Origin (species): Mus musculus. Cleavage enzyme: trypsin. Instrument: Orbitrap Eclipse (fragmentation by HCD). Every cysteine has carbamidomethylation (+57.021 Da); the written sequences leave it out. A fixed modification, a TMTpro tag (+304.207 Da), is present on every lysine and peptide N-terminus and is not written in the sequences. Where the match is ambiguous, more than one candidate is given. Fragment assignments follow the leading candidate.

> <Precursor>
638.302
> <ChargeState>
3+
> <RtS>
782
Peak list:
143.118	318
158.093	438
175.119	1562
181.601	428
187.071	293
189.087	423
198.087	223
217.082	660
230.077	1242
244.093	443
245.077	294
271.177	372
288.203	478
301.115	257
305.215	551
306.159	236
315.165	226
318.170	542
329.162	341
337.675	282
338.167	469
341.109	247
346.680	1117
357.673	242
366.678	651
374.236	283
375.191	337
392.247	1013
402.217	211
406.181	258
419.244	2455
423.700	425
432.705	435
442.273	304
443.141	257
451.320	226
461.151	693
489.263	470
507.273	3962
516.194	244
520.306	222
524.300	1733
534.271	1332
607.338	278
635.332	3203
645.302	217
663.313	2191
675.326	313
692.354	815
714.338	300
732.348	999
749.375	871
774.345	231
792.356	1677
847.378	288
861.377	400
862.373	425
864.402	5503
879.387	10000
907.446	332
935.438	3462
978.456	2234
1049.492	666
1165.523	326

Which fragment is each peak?
158.093 (y1-17), 175.119 (y1), 187.071 (int DA), 189.087 (int SE-28), 217.082 (int SE), 230.077 (int GGD), 244.093 (int DQ), 245.077 (int ED), 271.177 (y2-17), 288.203 (y2), 301.115 (int DQG), 305.215 (tag ion), 392.247 (b1), 402.217 (y3-17), 419.244 (y3), 461.151 (int SEED), 489.263 (b2-18), 507.273 (b2), 534.271 (y4), 607.338 (a3), 635.332 (b3), 645.302 (y5-18), 663.313 (y5), 675.326 (b4-17), 692.354 (b4), 732.348 (b5-17), 749.375 (b5), 774.345 (y6-18), 792.356 (y6), 847.378 (b6-17), 861.377 (y7-18), 862.373 (y7-18 13C), 864.402 (b6), 879.387 (y7), 907.446 (a7), 935.438 (b7), 978.456 (y8), 1049.492 (y9)

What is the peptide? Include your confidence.
SDQGGDAVSEEDMLR
P(correct): 99%
Competing matches: none found

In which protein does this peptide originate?
Ataxin-3 (Atxn3, Q9CVD2), residues 321 to 335.

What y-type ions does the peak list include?
y1, y2, y3, y4, y5, y6, y7, y8 and y9.

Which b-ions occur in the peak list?
b1, b2, b3, b4, b5, b6 and b7.

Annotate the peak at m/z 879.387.
You are looking at y7 at m/z 879.387, which corresponds to the last 7 residues (SEEDMLR), charge 1+.